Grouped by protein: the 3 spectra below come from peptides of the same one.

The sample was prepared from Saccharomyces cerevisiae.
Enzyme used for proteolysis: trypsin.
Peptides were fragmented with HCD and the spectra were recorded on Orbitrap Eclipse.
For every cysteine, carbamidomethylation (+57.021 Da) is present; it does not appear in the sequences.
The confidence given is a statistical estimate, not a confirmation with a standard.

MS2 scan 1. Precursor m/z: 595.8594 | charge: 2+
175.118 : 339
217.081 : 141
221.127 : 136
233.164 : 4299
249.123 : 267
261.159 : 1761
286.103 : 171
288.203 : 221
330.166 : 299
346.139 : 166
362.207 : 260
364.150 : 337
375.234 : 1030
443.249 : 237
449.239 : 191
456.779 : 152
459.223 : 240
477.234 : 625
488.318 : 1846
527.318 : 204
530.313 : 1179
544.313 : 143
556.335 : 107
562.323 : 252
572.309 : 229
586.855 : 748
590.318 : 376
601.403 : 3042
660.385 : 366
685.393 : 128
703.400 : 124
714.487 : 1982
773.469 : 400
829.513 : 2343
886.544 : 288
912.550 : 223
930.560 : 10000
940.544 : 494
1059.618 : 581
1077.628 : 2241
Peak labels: y1 +R (175.118), y2 +L (288.203), y3 +S (375.234), y4 +L (488.318), y5 +L (601.403), y6 +I (714.487), y7 +D (829.513), y8 +T (930.560), y9 +F (1077.628), b2 +IF (261.159), b3 +T (362.207), b4 +D (477.234), b5 +I (590.318), b6 +L (703.400), y8-H2O (912.550), y8-H2O 2+ (456.779), y9-H2O (1059.618), y9-H2O 2+ (530.313), b4-H2O (459.223), b5-H2O (572.309), b6-H2O (685.393), a2 (233.164), a4 (449.239), a5 (562.323), p-H2O 2+ (586.855), internal-TD (217.081), internal-FT-CO (221.127), internal-FT (249.123), internal-TDI (330.166), internal-FTD-H2O (346.139), internal-FTD (364.150), internal-TDIL (443.249)
Assignment: IFTDILLSLR
ID confidence: near certain, 99%

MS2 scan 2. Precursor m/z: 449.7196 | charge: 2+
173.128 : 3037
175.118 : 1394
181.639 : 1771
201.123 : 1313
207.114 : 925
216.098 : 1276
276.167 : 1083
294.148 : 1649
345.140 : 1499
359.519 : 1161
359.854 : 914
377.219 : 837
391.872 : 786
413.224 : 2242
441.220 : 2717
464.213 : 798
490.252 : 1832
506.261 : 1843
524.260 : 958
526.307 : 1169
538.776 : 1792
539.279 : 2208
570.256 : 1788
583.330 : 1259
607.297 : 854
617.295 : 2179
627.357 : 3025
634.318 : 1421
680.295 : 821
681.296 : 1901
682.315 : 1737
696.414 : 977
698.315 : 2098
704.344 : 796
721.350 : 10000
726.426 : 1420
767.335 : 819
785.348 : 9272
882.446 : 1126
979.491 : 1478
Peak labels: y2 +M(+15.99)K (294.148), y3 +F (441.220), y4 +E (570.256), y5 +Q (698.315), y6 +S (785.348), b2 +IS (201.123), y3-CH4SO (377.219), y4-CH4SO (506.261), y5-CH4SO (634.318), y5-NH3 (681.296), y6-CH4SO (721.350), y6-H2O (767.335), a2 (173.128), internal-SQE (345.140)
Assignment: ISQEFM(+15.99)K
ID confidence: near certain, 99%
Probably co-isolated: AGTM(+15.99)NEVTLHTR (3+, m/z 449.22): y1 (175.118), y2 (276.167), y3 (413.224), y4 (526.307), y5 (627.357), y6 (726.426)

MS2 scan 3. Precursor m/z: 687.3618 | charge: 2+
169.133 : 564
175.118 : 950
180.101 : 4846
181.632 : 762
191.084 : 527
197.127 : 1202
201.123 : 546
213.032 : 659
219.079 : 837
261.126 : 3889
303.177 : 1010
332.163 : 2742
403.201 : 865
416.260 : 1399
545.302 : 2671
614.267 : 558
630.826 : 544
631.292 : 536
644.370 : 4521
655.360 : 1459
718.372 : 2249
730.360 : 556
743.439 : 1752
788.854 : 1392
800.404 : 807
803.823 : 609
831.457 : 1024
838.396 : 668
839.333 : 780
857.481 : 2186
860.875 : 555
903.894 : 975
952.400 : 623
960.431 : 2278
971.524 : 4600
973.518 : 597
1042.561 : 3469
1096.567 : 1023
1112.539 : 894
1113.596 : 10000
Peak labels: y1 +R (175.118), y2 +Q (303.177), y3 +L (416.260), y4 +E (545.302), y5 +V (644.370), y6 +V (743.439), y7 +N (857.481), y8 +N (971.524), y9 +A (1042.561), y10 +A (1113.596), y11 2+ +M(+15.99) (630.826), b2 +IM(+15.99) (261.126), b3 +A (332.163), b4 +A (403.201), b7 +NNV (730.360), y10-NH3 (1096.567), b2-CH4SO (197.127), p-CH4SO 2+ (655.360), internal-M(+15.99)A-CO (191.084), internal-M(+15.99)A (219.079)
Assignment: IM(+15.99)AANNVVELQR
ID confidence: near certain, 99%

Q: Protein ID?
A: Sorting nexin MVP1 (MVP1, P40959).

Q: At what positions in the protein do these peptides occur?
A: ISQEFMK (266-272), IFTDILLSLR (381-390), IMAANNVVELQR (398-409).

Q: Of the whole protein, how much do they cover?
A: 6% of the sequence (29 out of 511 residues).